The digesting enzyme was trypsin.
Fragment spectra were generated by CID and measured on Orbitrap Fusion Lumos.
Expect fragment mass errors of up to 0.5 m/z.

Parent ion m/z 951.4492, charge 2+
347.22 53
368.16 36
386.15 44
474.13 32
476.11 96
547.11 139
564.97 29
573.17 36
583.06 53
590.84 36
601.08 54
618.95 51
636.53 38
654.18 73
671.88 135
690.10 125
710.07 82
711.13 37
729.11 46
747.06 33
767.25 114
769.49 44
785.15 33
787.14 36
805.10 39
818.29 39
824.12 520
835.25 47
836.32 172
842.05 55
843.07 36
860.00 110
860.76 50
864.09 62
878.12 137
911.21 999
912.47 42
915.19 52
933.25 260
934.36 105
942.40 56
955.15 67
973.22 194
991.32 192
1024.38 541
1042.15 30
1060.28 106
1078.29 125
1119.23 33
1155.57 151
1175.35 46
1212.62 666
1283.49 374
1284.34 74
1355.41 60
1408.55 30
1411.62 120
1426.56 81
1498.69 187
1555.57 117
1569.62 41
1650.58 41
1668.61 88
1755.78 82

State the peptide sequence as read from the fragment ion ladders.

Precursor (2+) at m/z 951.4492: neutral mass 1900.884 Da.

We read the y series from the C-terminus, starting from water plus a proton (19.018):
y(n) 347.22: +328.20 = a gap that this step does not resolve
y(n) 476.11: +128.89 = E
y(n) 547.11: +71.00 = A
y(n) 710.07: +162.96 = Y
y(n) 767.25: +57.18 = G
y(n) 824.12: +56.87 = G
y(n) 911.21: +87.09 = S
y(n) 1024.38: +113.17 = L/I
y(n) 1155.57: +131.19 = M
y(n) 1212.62: +57.05 = G
y(n) 1283.49: +70.87 = A
y(n) 1411.62: +128.13 = K/Q
y(n) 1498.69: +87.07 = S
y(n) 1569.62: +70.93 = A
Going from the last y ion to the whole peptide (MH+): 332.27 = a gap that this step does not resolve

b ladder from the N-terminus, baseline proton = 1.007:
b(n) 618.95: +617.94 = a gap that this step does not resolve
b(n) 690.10: +71.15 = A
b(n) 747.06: +56.96 = G
b(n) 878.12: +131.06 = M
b(n) 991.32: +113.20 = L/I
b(n) 1078.29: +86.97 = S
b(n) 1355.41: +277.12 = a gap that fits N + Y (order open)
b(n) 1426.56: +71.15 = A
b(n) 1555.57: +129.01 = E
b(n) 1668.61: +113.04 = L/I
b(n) 1755.78: +87.17 = S
MH+ minus water minus the last b ion: 128.10 = K/Q

So far the sequence reads <gap 332.27>AS(K/Q)AGMLSGGYAELS(K/Q), with masses in place of the unread parts. I and L are not distinguished.

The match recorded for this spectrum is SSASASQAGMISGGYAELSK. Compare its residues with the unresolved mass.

332.27: SSAS, 332.133 by calculation
Whole peptide: calculated 1900.884 Da, measured 1900.884.

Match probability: 0.99
Fragment annotation:
347.22  y3
386.15  b5-H2O
476.11  y4
547.11  y5
601.08  b7-H2O
618.95  b7
690.10  b8
710.07  y6
711.13  y6 13C
729.11  b9-H2O
747.06  b9
767.25  y7
824.12  y8
878.12  b10
911.21  y9
942.40  prec-H2O++
973.22  b11-H2O
991.32  b11
1024.38  y10
1060.28  b12-H2O
1078.29  b12
1155.57  y11
1175.35  b14-NH3
1212.62  y12
1283.49  y13
1284.34  y13 13C
1355.41  b15
1408.55  b16-H2O
1411.62  y14
1426.56  b16
1498.69  y15
1555.57  b17
1569.62  y16
1650.58  b18-H2O
1668.61  b18
1755.78  b19